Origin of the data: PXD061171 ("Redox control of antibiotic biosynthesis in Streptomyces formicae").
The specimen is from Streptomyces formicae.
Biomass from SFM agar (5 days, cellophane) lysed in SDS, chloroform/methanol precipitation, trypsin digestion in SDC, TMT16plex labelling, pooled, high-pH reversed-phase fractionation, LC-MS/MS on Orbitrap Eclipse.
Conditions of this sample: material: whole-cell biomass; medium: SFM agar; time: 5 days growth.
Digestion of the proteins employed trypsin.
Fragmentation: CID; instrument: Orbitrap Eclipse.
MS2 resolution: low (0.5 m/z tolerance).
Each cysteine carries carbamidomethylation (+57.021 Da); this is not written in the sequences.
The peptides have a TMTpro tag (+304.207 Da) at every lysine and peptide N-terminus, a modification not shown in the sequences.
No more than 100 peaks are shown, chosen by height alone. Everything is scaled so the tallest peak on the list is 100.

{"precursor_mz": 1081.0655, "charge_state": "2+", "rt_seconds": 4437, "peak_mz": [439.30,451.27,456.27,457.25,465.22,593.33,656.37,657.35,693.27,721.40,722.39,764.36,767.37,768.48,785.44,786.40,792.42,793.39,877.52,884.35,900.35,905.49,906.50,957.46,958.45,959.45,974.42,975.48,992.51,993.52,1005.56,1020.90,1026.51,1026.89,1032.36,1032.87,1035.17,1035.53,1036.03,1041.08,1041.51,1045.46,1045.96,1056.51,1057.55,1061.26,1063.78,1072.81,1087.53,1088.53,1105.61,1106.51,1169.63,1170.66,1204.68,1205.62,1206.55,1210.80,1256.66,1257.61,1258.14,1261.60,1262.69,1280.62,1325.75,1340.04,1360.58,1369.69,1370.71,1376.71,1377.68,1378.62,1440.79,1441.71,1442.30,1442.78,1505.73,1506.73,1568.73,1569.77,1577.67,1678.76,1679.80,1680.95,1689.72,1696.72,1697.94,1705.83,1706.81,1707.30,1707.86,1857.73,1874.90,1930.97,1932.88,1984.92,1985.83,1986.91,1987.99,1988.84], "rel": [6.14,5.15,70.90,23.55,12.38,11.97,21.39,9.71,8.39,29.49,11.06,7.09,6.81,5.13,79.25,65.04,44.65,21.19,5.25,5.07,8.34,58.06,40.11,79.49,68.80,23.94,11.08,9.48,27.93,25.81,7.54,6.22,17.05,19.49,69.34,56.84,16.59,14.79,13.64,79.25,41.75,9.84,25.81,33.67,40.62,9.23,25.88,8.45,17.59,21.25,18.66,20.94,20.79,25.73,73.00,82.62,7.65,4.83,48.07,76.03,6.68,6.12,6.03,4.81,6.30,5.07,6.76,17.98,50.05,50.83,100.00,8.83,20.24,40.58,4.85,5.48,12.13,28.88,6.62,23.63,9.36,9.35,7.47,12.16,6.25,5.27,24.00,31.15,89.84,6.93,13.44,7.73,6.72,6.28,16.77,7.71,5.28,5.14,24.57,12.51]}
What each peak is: 439.30 (y4-NH3) | 456.27 (y4) | 457.25 (y4 M+1) | 465.22 (b1) | 593.33 (b2) | 656.37 (y6) | 657.35 (y6 M+1) | 693.27 (a3) | 721.40 (b3) | 722.39 (b3 M+1) | 764.36 (a4) | 767.37 (y7-H2O) | 785.44 (y7) | 792.42 (b4) | 793.39 (b4 M+1) | 877.52 (a5) | 900.35 (y8) | 905.49 (b5) | 906.50 (b5 M+1) | 957.46 (y9) | 974.42 (b6-H2O) | 992.51 (b6) | 1056.51 (y10) | 1087.53 (b7-H2O) | 1088.53 (b7-NH3) | 1105.61 (b7) | 1169.63 (y11) | 1204.68 (b8) | 1256.66 (y12) | 1261.60 (b9) | 1262.69 (b9 M+1) | 1369.69 (y13) | 1376.71 (b10) | 1440.79 (y14) | 1505.73 (b11) | 1568.73 (y15) | 1705.83 (b13)
Leading candidate: CQQALSLVGDEAEPALR
Match confidence: secure, 99%
Mods: only the fixed ones | Molecular formula: C85[13C]7H154N24[15N]2O31S | Precursor error: -0.2 ppm | Share of listed intensity explained: 40% | Protein match: Uncharacterized protein (KY5_1824c, A0A291Q5F9) | Protein positions: 356-372 | Protein's organism: Streptomyces formicae | Neutral mass: 2160.116 Da